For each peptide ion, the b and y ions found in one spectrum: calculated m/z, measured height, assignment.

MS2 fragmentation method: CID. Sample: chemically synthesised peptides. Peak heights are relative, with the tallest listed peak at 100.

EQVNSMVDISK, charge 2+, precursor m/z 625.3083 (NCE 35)
234.145 ... 38 (y2)
258.108 ... 8 (b2)
281.166 ... 1 (y5 2+)
347.229 ... 13 (y3)
357.177 ... 4 (b3)
390.202 ... 1 (y7 2+)
447.223 ... 2 (y8 2+)
462.256 ... 100 (y4)
471.220 ... 2 (b4)
496.758 ... 19 (y9 2+)
558.252 ... 3 (b5)
561.324 ... 64 (y5)
689.292 ... 2 (b6)
692.365 ... 44 (y6)
779.397 ... 61 (y7)
788.361 ... 4 (b7)
893.440 ... 80 (y8)
903.388 ... 2 (b8)
992.508 ... 38 (y9)
1016.472 ... 6 (b9)
1103.504 ... 2 (b10)
1120.567 ... 1 (y10)

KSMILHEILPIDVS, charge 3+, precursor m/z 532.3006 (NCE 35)
174.091 ... 1 (b3 2+)
205.118 ... 2 (y2)
216.134 ... 1 (b2)
287.175 ... 1 (b5 2+)
320.145 ... 1 (y3)
347.175 ... 1 (b3)
355.705 ... 1 (b6 2+)
420.226 ... 1 (b7 2+)
433.229 ... 1 (y4)
460.259 ... 1 (b4)
476.768 ... 2 (b8 2+)
533.310 ... 1 (b9 2+)
573.343 ... 1 (b5)
581.836 ... 1 (b10 2+)
638.378 ... 6 (b11 2+)
643.366 ... 1 (y6)
690.384 ... 1 (y12 2+)
695.892 ... 100 (b12 2+)
710.402 ... 1 (b6)
733.900 ... 1 (y13 2+)
745.426 ... 55 (b13 2+)
756.450 ... 1 (y7)
839.444 ... 1 (b7)
885.493 ... 1 (y8)
952.528 ... 1 (b8)
1065.613 ... 1 (b9)

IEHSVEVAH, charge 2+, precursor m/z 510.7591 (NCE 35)
156.077 ... 12 (y1)
227.114 ... 4 (y2)
228.116 ... 1 (y4 2+)
234.116 ... 1 (b4 2+)
243.134 ... 4 (b2)
326.182 ... 4 (y3)
348.172 ... 1 (b6 2+)
380.193 ... 30 (b3)
389.696 ... 100 (y7 2+)
454.217 ... 10 (y8 2+)
455.225 ... 6 (y4)
467.225 ... 7 (b4)

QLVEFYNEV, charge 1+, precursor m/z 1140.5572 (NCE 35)
341.218 ... 1 (b3)
361.172 ... 5 (y3)
470.261 ... 4 (b4)
524.235 ... 7 (y4)
617.329 ... 21 (b5)
671.304 ... 25 (y5)
780.393 ... 32 (b6)
800.346 ... 24 (y6)
894.436 ... 32 (b7)
899.415 ... 10 (y7)
1012.499 ... 2 (y8)
1023.478 ... 100 (b8)

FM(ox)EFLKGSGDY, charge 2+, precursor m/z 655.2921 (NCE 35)
295.111 ... 31 (b2)
297.108 ... 8 (y2)
354.130 ... 5 (y3)
370.185 ... 1 (y7 2+)
424.154 ... 24 (b3)
435.215 ... 1 (b7 2+)
441.162 ... 3 (y4)
478.731 ... 2 (b8 2+)
498.183 ... 17 (y5)
507.242 ... 3 (b9 2+)
508.240 ... 2 (y9 2+)
564.755 ... 89 (b10 2+)
571.222 ... 18 (b4)
581.758 ... 16 (y10 2+)
626.278 ... 44 (y6)
684.306 ... 25 (b5)
739.362 ... 36 (y7)
812.401 ... 10 (b6)
869.423 ... 6 (b7)
886.430 ... 41 (y8)
956.455 ... 20 (b8)
1013.476 ... 10 (b9)
1015.473 ... 100 (y9)
1128.503 ... 19 (b10)
1162.509 ... 3 (y10)

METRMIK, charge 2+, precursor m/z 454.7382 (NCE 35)
147.113 ... 13 (y1)
259.623 ... 1 (b4 2+)
260.197 ... 5 (y2)
261.090 ... 25 (b2)
274.173 ... 1 (y4 2+)
324.697 ... 37 (y5 2+)
325.143 ... 37 (b5 2+)
362.138 ... 2 (b3)
381.685 ... 3 (b6 2+)
389.218 ... 9 (y6 2+)
391.237 ... 4 (y3)
518.239 ... 7 (b4)
547.338 ... 6 (y4)
648.386 ... 100 (y5)
649.280 ... 41 (b5)
762.364 ... 87 (b6)
777.429 ... 23 (y6)

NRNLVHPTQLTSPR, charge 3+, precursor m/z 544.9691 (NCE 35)
175.119 ... 2 (y1)
180.106 ... 1 (y3 2+)
193.101 ... 1 (b3 2+)
249.643 ... 1 (b4 2+)
271.151 ... 1 (b2)
272.172 ... 3 (y2)
287.171 ... 1 (y5 2+)
299.177 ... 1 (b5 2+)
351.201 ... 1 (y6 2+)
359.204 ... 7 (y3)
367.706 ... 21 (b6 2+)
385.194 ... 2 (b3)
416.233 ... 3 (b7 2+)
450.251 ... 46 (y8 2+)
460.251 ... 19 (y4)
466.757 ... 9 (b8 2+)
498.278 ... 5 (b4)
518.780 ... 11 (y9 2+)
530.786 ... 9 (b9 2+)
568.315 ... 1 (y10 2+)
573.336 ... 21 (y5)
587.328 ... 5 (b10 2+)
597.347 ... 45 (b5)
624.857 ... 1 (y11 2+)
681.878 ... 3 (y12 2+)
701.394 ... 28 (y6)
729.894 ... 1 (b13 2+)
734.406 ... 100 (b6)
802.442 ... 14 (y7)
831.458 ... 1 (b7)
899.495 ... 33 (y8)
932.506 ... 1 (b8)
1036.553 ... 1 (y9)
1060.565 ... 1 (b9)
1135.622 ... 1 (y10)
1274.696 ... 1 (b11)
1362.749 ... 1 (y12)

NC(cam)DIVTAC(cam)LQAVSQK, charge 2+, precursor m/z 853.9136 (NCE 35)
275.081 ... 7 (b2)
275.171 ... 7 (y2)
362.203 ... 40 (y3)
390.108 ... 19 (b3)
461.272 ... 11 (y4)
467.245 ... 1 (y8 2+)
503.192 ... 25 (b4)
532.309 ... 17 (y5)
553.287 ... 1 (y10 2+)
602.260 ... 24 (b5)
659.363 ... 1 (y12 2+)
660.367 ... 15 (y6)
703.308 ... 12 (b6)
716.877 ... 3 (y13 2+)
773.452 ... 13 (y7)
774.345 ... 11 (b7)
796.892 ... 3 (y14 2+)
933.482 ... 59 (y8)
934.376 ... 19 (b8)
1004.519 ... 34 (y9)
1047.460 ... 8 (b9)
1105.567 ... 100 (y10)
1175.518 ... 11 (b10)
1204.635 ... 64 (y11)
1246.555 ... 9 (b11)
1317.719 ... 10 (y12)
1345.624 ... 52 (b12)
1432.656 ... 15 (b13)
1432.746 ... 15 (y13)
1560.714 ... 5 (b14)

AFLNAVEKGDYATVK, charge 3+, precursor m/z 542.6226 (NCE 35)
174.118 ... 1 (y3 2+)
219.113 ... 8 (b2)
246.181 ... 1 (y2)
291.168 ... 1 (y5 2+)
332.197 ... 2 (b3)
347.229 ... 1 (y3)
348.682 ... 1 (y6 2+)
377.193 ... 1 (y7 2+)
418.266 ... 1 (y4)
437.245 ... 1 (b8 2+)
441.240 ... 1 (y8 2+)
446.240 ... 1 (b4)
465.756 ... 1 (b9 2+)
505.761 ... 2 (y9 2+)
517.277 ... 2 (b5)
523.269 ... 2 (b10 2+)
555.295 ... 3 (y10 2+)
581.329 ... 1 (y5)
590.814 ... 2 (y11 2+)
604.801 ... 1 (b11 2+)
616.345 ... 1 (b6)
647.836 ... 20 (y12 2+)
690.843 ... 1 (b13 2+)
696.356 ... 3 (y6)
704.378 ... 100 (y13 2+)
740.378 ... 1 (b14 2+)
745.388 ... 1 (b7)
753.378 ... 2 (y7)
777.912 ... 4 (y14 2+)
873.483 ... 1 (b8)
881.473 ... 1 (y8)
930.504 ... 1 (b9)
1010.515 ... 1 (y9)
1045.531 ... 1 (b10)
1109.584 ... 1 (y10)
1208.595 ... 1 (b11)

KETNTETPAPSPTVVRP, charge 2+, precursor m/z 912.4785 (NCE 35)
258.145 ... 1 (b2)
272.172 ... 2 (y2)
359.193 ... 1 (b3)
371.240 ... 7 (y3)
451.217 ... 1 (b8 2+)
462.269 ... 1 (y9 2+)
470.309 ... 5 (y4)
473.235 ... 2 (b4)
535.262 ... 2 (b10 2+)
561.319 ... 1 (y11 2+)
571.356 ... 1 (y5)
574.283 ... 1 (b5)
627.304 ... 2 (b12 2+)
668.409 ... 17 (y6)
676.364 ... 1 (y13 2+)
703.326 ... 7 (b6)
727.362 ... 3 (b14 2+)
733.386 ... 2 (y14 2+)
755.441 ... 5 (y7)
804.373 ... 18 (b7)
848.431 ... 8 (y16 2+)
852.494 ... 41 (y8)
854.947 ... 28 (b16 2+)
901.426 ... 2 (b8)
923.531 ... 5 (y9)
972.463 ... 12 (b9)
1020.584 ... 100 (y10)
1069.516 ... 1 (b10)
1121.631 ... 41 (y11)
1156.548 ... 5 (b11)
1250.674 ... 11 (y12)
1253.601 ... 1 (b12)
1351.722 ... 6 (y13)
1354.649 ... 2 (b13)
1453.717 ... 2 (b14)
1465.765 ... 5 (y14)
1552.785 ... 2 (b15)
1566.812 ... 6 (y15)
1695.855 ... 3 (y16)

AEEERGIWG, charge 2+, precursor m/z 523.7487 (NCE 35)
201.087 ... 6 (b2)
262.119 ... 31 (y2)
308.140 ... 1 (b5 2+)
330.130 ... 1 (b3)
359.188 ... 1 (y6 2+)
375.203 ... 1 (y3)
393.193 ... 1 (b7 2+)
423.709 ... 3 (y7 2+)
432.224 ... 1 (y4)
459.172 ... 1 (b4)
486.233 ... 100 (b8 2+)
488.230 ... 2 (y8 2+)
588.325 ... 2 (y5)
615.273 ... 5 (b5)
672.295 ... 1 (b6)
717.368 ... 4 (y6)
785.379 ... 79 (b7)
846.410 ... 14 (y7)
971.458 ... 1 (b8)
975.453 ... 1 (y8)

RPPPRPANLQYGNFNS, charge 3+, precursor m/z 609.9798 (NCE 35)
176.111 ... 1 (b3 2+)
220.093 ... 4 (y2)
254.161 ... 1 (b2)
302.688 ... 2 (b5 2+)
351.214 ... 2 (b3)
367.161 ... 4 (y3)
386.732 ... 2 (b7 2+)
443.754 ... 3 (b8 2+)
448.267 ... 1 (b4)
481.204 ... 2 (y4)
500.296 ... 10 (b9 2+)
538.226 ... 6 (y5)
564.325 ... 61 (b10 2+)
604.368 ... 29 (b5)
645.857 ... 49 (b11 2+)
674.368 ... 17 (b12 2+)
690.836 ... 1 (y12 2+)
701.289 ... 9 (y6)
701.421 ... 9 (b6)
731.389 ... 100 (b13 2+)
739.363 ... 1 (y13 2+)
772.458 ... 2 (b7)
787.889 ... 1 (y14 2+)
829.348 ... 1 (y7)
886.501 ... 1 (b8)
942.432 ... 1 (y8)
999.585 ... 1 (b9)
1056.474 ... 1 (y9)
1224.564 ... 1 (y11)

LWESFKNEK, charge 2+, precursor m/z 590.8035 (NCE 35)
276.155 ... 1 (y2)
300.171 ... 33 (b2)
333.184 ... 1 (y5 2+)
376.701 ... 1 (y6 2+)
390.198 ... 11 (y3)
396.208 ... 1 (b6 2+)
429.213 ... 6 (b3)
441.222 ... 7 (y7 2+)
453.229 ... 1 (b7 2+)
516.245 ... 5 (b4)
517.751 ... 1 (b8 2+)
518.293 ... 9 (y4)
534.261 ... 47 (y8 2+)
663.314 ... 3 (b5)
665.362 ... 11 (y5)
752.394 ... 45 (y6)
791.409 ... 2 (b6)
881.436 ... 100 (y7)
905.452 ... 2 (b7)
1034.494 ... 10 (b8)
1067.516 ... 4 (y8)